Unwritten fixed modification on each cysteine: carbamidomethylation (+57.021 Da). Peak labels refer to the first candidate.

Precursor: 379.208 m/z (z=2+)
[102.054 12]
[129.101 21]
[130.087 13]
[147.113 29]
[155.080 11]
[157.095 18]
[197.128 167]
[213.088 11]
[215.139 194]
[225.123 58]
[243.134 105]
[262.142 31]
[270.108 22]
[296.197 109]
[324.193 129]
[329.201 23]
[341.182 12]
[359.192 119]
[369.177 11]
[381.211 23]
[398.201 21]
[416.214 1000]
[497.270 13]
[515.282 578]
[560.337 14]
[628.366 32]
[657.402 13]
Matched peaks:
- 102.054: a1
- 129.101: y1-H2O
- 130.087: y1-NH3
- 147.113: y1
- 155.080: int(GP)
- 157.095: int(VG)
- 213.088: int(PD)
- 215.139: a2
- 225.123: b2-H2O
- 243.134: b2
- 262.142: y2
- 270.108: int(GPD)
- 324.193: b3-H2O
- 341.182: y3-H2O
- 359.192: y3
- 369.177: int(VGPD)
- 381.211: b4-H2O
- 398.201: y4-H2O
- 416.214: y4
- 497.270: y5-H2O
- 515.282: y5
- 628.366: y6
Interpretation: ELVGPDK
Confidence: 99%
Elemental formula: C33H56N8O12; Bonds covered: 6 of 6; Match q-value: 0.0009; Taxon: Ornithodoros moubata; Order taken from the database: none

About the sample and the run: The sample analysed here came from Ornithodoros moubata. Saliva of adult Ornithodoros moubata ticks was analysed separately for females and males to characterise the salivary proteome. Three biological replicate saliva pools per sex were run by label-free DDA LC-MS/MS. Conditions of this sample: material: saliva; time: adult. Protease for the digest: trypsin. Measured on TripleTOF 6600.